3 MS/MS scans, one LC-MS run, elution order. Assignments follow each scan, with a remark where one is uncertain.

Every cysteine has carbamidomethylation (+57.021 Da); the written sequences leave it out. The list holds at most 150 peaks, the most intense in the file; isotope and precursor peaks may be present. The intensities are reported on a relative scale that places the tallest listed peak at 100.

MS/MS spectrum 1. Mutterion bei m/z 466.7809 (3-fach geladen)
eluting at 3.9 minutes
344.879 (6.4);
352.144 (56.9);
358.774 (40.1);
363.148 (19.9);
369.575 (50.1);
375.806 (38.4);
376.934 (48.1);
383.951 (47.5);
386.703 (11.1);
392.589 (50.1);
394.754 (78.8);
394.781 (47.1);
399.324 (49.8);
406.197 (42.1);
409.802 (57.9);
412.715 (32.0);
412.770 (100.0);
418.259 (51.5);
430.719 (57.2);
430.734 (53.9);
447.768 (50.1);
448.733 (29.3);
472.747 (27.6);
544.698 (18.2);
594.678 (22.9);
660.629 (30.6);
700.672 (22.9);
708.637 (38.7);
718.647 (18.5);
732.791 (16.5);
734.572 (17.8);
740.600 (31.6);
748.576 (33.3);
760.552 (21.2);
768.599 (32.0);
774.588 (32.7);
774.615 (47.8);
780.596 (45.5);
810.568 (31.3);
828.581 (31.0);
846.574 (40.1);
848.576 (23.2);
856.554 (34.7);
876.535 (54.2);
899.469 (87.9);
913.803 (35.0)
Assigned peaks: no ion series assigned
Candidate sequences: none found

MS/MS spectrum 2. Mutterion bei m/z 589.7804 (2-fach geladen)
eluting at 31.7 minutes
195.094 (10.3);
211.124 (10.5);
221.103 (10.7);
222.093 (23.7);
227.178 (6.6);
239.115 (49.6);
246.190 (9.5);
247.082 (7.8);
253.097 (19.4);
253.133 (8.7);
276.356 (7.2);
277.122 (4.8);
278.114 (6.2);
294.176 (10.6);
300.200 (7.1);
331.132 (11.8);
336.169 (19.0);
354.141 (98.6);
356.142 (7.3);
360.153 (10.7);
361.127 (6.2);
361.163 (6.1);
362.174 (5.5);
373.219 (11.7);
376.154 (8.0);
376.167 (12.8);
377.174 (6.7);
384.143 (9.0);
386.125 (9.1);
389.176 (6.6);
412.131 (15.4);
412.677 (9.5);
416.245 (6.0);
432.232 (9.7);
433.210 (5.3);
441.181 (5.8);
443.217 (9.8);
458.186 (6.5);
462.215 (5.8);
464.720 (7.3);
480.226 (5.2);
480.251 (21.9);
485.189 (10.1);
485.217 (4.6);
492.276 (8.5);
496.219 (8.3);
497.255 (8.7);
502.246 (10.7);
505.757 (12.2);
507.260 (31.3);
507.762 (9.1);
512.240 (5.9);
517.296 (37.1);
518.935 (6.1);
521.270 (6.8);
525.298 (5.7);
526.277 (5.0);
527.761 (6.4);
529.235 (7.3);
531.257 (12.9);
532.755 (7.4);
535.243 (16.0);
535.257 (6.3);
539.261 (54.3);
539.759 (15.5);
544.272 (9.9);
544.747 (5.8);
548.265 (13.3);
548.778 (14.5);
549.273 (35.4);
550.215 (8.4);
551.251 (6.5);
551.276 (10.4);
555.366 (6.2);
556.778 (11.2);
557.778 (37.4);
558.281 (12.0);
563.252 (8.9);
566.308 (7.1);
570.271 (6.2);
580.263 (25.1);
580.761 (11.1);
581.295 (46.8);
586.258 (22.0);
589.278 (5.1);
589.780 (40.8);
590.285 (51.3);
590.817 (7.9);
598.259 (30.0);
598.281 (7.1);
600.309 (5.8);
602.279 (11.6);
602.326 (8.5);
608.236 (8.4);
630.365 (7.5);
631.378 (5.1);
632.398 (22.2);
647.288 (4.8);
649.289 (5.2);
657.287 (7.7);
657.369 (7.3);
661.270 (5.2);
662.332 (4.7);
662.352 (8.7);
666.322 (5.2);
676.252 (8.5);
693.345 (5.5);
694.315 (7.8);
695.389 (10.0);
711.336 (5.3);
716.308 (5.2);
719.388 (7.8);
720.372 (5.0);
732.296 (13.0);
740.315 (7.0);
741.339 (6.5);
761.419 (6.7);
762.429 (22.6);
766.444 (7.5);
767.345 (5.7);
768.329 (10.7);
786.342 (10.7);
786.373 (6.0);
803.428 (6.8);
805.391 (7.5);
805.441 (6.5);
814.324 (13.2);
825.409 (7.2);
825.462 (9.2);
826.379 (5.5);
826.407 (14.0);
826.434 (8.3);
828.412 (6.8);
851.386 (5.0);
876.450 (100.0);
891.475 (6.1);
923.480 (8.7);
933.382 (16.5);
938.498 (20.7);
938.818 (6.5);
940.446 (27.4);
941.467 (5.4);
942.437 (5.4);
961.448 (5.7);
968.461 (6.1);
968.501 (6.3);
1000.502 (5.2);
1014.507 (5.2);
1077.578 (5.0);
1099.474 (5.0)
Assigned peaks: no ion series assigned
Candidate sequences: no peptide assigned

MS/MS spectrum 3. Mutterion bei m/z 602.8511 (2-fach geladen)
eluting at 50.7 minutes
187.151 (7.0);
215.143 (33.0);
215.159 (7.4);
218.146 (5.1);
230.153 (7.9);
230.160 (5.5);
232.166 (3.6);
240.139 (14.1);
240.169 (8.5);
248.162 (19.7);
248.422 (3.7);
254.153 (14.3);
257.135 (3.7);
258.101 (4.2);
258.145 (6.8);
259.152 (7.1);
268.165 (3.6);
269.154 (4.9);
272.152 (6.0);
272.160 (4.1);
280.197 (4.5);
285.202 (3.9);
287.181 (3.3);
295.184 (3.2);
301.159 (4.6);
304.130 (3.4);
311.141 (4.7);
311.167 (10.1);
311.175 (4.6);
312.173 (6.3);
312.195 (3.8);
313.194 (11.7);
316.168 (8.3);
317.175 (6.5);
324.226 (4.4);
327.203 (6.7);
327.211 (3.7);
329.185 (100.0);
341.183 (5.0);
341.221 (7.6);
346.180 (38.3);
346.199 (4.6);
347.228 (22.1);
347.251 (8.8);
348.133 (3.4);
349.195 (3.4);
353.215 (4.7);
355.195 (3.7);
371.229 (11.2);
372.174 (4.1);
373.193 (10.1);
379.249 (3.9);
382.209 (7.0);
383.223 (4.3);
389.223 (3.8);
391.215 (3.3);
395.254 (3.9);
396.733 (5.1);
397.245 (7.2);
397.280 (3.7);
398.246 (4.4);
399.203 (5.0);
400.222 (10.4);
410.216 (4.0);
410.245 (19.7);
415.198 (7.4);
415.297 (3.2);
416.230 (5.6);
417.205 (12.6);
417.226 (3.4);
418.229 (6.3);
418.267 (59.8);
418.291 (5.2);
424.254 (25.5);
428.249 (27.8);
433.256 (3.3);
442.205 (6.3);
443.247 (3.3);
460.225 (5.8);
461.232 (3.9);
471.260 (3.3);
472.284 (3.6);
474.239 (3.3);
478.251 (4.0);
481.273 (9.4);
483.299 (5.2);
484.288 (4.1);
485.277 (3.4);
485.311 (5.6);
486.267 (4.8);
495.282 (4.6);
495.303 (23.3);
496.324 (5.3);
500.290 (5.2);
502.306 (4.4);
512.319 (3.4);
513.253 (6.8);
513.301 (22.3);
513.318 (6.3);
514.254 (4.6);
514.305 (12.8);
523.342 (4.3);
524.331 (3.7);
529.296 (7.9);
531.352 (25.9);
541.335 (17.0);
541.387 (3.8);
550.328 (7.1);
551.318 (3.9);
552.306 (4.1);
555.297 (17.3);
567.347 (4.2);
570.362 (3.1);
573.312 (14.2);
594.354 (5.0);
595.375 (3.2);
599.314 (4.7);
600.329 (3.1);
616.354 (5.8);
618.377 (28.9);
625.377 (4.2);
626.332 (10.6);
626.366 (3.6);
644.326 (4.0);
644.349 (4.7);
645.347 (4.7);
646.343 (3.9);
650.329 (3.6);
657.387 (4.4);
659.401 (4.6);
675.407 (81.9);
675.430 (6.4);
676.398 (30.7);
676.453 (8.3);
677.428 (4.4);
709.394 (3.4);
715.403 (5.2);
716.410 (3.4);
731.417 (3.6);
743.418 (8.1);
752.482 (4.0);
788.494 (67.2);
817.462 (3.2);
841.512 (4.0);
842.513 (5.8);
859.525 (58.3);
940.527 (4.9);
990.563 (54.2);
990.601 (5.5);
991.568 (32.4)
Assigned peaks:
- b2, 215.143
- y2-H2O, 230.153
- y2, 248.162
- internal LGS, 258.145
- internal SIA, 272.160
- internal LMA, 316.168
- internal ALGS, 329.185
- b3, 346.180
- y3, 347.228
- internal LGSI, 371.229
- internal MALG, 373.193
- b4-H2O, 399.203
- y4, 418.267
- y5, 531.352
- y6, 618.377
- y7-H2O, 657.387
- y7, 675.407
- y8, 788.494
- y9-H2O, 841.512
- y9-NH3, 842.513
- y9, 859.525
- y10, 990.563
- y10 iso1, 991.568
Candidate sequences:
#1 TLMALGSIAVTK 85%
#2 TLMALGSLAVTK 10%
These differ only by I and L, which have the same mass.
Mass error: -1.7 ppm; Explained intensity: 46%

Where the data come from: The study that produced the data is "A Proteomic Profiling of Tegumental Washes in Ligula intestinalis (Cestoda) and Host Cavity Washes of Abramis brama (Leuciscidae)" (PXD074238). The study characterises the host–parasite interface between Ligula intestinalis plerocercoids and their fish host, the common bream. Proteomes of tegumental washes from the parasite surface and of body cavity washes from infected and uninfected bream were compared, with each sample run in duplicate. Conditions of this sample: extract: PBS wash with protease inhibitors. Digest: trypsin. Data were collected on timsTOF Pro.